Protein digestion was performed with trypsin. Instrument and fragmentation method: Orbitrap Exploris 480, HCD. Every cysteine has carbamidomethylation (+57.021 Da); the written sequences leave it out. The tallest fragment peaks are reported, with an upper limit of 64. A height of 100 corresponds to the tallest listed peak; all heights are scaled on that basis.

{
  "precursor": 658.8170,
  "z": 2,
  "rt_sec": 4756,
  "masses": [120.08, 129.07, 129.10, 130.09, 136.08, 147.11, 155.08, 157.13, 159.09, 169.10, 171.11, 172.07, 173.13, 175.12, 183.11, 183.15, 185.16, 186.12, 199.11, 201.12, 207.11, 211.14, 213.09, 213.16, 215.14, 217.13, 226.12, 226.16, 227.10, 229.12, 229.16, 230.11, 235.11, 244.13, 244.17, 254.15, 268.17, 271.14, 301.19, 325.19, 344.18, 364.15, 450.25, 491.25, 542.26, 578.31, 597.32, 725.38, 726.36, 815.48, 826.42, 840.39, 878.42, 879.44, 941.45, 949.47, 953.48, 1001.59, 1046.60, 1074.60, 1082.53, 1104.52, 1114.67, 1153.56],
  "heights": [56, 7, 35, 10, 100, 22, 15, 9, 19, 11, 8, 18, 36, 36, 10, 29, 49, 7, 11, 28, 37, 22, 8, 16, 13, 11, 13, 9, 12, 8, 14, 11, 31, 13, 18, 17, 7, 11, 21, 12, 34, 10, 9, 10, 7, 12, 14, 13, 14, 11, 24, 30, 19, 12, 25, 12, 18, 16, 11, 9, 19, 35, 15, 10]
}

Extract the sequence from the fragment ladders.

The precursor at m/z 658.8170 with charge 2+ has a neutral mass of 1315.619 Da.

y ladder as read from the C-terminus, with water plus a proton (19.018) as the base:
y1 175.12: +156.10 = R
y3 450.25: +275.13 = a gap that fits F + Q, or K + M(+15.99) (order open)
y4 597.32: +147.07 = F
y5 726.36: +129.04 = E
y6 840.39: +114.03 = N
y7 953.48: +113.09 = L/I
y8 1082.53: +129.05 = E
y9 1153.56: +71.03 = A
What is left from the last y ion to MH+: 163.07 = Y

With a proton (1.007) as the starting point, the b ladder from the N-terminus reads:
b2 235.11: +234.10 = a gap that fits A + Y, or F + S, or H + P (order open)
b3 364.15: +129.04 = E

The steps fix YAELNEF(275.13 Da)R, where a mass stands for residues that they leave open. L = Leu or Ile.

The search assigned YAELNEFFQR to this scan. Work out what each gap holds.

275.13 Da is FQ, whose residues add up to 275.127.
Total: 1315.620 Da calculated, 1315.619 Da from the precursor.

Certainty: 99%
Identified fragments: 120.08 is imm. F, 136.08 is imm. Y, 175.12 is y1, 207.11 is a2, 235.11 is b2, 364.15 is b3, 450.25 is y3, 597.32 is y4, 726.36 is y5, 840.39 is y6, 953.48 is y7, 1082.53 is y8, 1153.56 is y9